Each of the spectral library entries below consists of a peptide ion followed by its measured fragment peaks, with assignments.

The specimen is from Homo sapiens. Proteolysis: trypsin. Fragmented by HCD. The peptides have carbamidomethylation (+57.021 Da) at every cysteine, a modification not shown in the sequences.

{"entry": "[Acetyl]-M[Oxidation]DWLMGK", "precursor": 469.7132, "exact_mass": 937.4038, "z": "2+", "peaks": {"190.055": [100, "b1"], "749.371": [73, "y6"], "335.178": [65, "y3"], "204.136": [54, "y2"], "302.116": [47, "internal-DW"], "415.202": [33, "internal-DWL"], "448.263": [31, "y4"], "479.984": 24, "129.104": [21, "y1-H2O"], "634.343": [16, "y5"], "274.121": [16, "internal-DW-CO"], "437.715": [16, "prec-CH4SO^2+"], "162.060": [15, "a1"], "159.093": [14, "imm W"], "305.084": [13, "b2"], "147.114": [13, "y1"], "186.126": [12, "y2-H2O"], "490.966": 11, "549.338": 11, "463.171": [11, "a3"], "540.253": [10, "b4-CH4SO"], "491.165": [10, "b3"], "130.087": [9, "y1-NH3"], "427.165": [8, "b3-CH4SO"], "713.367": 8, "480.966": 8, "148.044": 7, "199.182": 7, "454.986": 7, "288.206": 7, "455.972": 6, "253.143": 6, "130.066": 6, "241.084": [6, "b2-CH4SO"], "399.170": 6, "120.082": 5, "465.967": 5, "453.979": 5, "213.994": 5, "300.171": [4, "internal-WL"]}}
Match confidence: 0.99

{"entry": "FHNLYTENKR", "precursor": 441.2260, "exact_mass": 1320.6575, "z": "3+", "peaks": {"136.076": [100, "imm Y"], "647.346": [63, "y5"], "285.135": [57, "b2"], "417.257": [46, "y3"], "546.297": [44, "y4"], "399.178": [44, "b3"], "512.262": [44, "b4"], "495.835": 43, "392.204": [40, "y9^3+"], "120.081": [37, "imm F"], "200.139": [30, "internal-NL-CO"], "110.071": [28, "imm H"], "175.119": [27, "y1"], "810.411": [27, "y6"], "587.802": [24, "y9^2+"], "257.139": [22, "a2"], "166.061": 19, "519.271": [17, "y8^2+"], "477.824": 17, "102.055": [16, "imm E"], "324.170": 13, "421.836": 13, "386.535": 12, "435.226": [12, "prec-H2O^3+"], "252.109": [11, "internal-HN"], "129.102": 11, "268.108": 11, "529.276": [11, "y4-NH3"], "547.308": 10, "242.637": 10, "630.328": 10, "228.135": [9, "internal-NL"], "676.333": 9, "675.337": 9, "605.310": 8, "484.273": 8, "303.214": [8, "y2"], "223.156": 8, "490.259": 7, "400.231": [7, "y3-NH3"]}}
Match confidence: 0.99